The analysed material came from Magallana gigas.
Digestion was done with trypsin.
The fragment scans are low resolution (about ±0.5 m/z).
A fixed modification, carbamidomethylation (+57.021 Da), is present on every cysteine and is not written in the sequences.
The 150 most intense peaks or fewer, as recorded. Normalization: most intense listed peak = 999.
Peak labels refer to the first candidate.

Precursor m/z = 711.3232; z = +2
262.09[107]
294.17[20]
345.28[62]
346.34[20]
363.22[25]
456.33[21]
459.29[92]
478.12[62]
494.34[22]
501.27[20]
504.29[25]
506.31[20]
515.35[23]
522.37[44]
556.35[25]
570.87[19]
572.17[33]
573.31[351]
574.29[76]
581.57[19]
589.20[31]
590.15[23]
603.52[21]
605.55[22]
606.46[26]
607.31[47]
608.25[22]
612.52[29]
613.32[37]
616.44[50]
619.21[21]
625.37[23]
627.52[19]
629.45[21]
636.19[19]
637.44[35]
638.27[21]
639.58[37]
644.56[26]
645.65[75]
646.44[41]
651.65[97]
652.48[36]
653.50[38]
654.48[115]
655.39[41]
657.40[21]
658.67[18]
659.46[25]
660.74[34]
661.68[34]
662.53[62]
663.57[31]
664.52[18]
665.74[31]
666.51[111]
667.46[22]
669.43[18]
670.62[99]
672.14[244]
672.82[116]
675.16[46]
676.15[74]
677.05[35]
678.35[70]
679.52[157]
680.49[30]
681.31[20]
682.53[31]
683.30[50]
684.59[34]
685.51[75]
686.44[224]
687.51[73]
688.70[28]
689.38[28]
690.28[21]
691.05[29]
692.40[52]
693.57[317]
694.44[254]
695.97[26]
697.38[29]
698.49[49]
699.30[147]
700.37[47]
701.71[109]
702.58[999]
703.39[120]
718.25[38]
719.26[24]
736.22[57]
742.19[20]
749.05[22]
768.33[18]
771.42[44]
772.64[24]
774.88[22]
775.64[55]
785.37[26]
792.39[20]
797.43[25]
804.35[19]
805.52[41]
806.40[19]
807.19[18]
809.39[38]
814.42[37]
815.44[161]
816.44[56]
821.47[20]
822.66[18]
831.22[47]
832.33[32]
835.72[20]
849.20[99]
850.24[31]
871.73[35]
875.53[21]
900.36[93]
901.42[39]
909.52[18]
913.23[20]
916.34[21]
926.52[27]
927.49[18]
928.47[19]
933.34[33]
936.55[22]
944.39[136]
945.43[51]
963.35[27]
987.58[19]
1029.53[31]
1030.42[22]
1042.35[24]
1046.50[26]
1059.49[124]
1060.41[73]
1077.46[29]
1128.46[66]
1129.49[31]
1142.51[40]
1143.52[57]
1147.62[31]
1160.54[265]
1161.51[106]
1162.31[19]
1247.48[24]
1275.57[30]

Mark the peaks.
- 345.28: y3
- 459.29: y4
- 573.31: y5
- 686.44: y6
- 815.44: y7
- 944.39: y8
- 1059.49: y9
- 1160.54: y10
- 654.48: y11(2+)
- 262.09: b2
- 363.22: b3
- 478.12: b4
- 736.22: b6
- 849.20: b7
- 963.35: b8
- 1077.46: b9
- 1247.48: b11
- 797.43: y7-H2O
- 1142.51: y10-H2O
- 1143.52: y10-NH3
- 589.20: b5-H2O
- 718.25: b6-H2O
- 702.58: prec-H2O(2+)
- 574.29: y5 13C
- 687.51: y6 13C
- 816.44: y7 13C
- 850.24: b7 13C
- 1161.51: y10 13C

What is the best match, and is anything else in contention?
NM(ox)TDEEINNGLR, probability 99%